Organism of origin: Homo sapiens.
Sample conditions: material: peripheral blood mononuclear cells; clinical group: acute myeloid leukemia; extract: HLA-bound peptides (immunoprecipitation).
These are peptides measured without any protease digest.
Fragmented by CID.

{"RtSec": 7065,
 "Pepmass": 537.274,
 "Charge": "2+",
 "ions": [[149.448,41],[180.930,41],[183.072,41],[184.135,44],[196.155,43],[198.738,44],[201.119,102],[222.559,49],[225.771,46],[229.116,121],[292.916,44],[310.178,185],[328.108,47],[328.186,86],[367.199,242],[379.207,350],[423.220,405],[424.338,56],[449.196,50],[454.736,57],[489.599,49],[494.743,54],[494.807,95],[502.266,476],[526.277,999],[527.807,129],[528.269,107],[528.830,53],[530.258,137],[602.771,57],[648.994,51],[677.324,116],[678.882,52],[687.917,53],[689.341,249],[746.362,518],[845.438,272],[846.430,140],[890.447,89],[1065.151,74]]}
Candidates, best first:
- EVVGYFGRF | 99%
Formula: C52H72N12O13
Calculated mass: 1072.5342 Da
Share of listed intensity explained: 69%
Bonds covered: 6 of 8
From protein: WD repeat-containing protein 35 (WDR35, Q9P2L0)
Protein's organism: Homo sapiens
Neutral mass: 1072.533 Da
Assignments: 201.119 (a2) | 229.116 (b2) | 310.178 (b3-H2O) | 328.186 (b3) | 367.199 (b4-H2O) | 379.207 (y3) | 423.220 (y7^2) | 454.736 (b8^2) | 526.277 (y4) | 528.269 (precursor-H2O^2) | 530.258 (b5-H2O) | 677.324 (b6-H2O) | 689.341 (y5) | 746.362 (y6) | 845.438 (y7) | 890.447 (b8-H2O)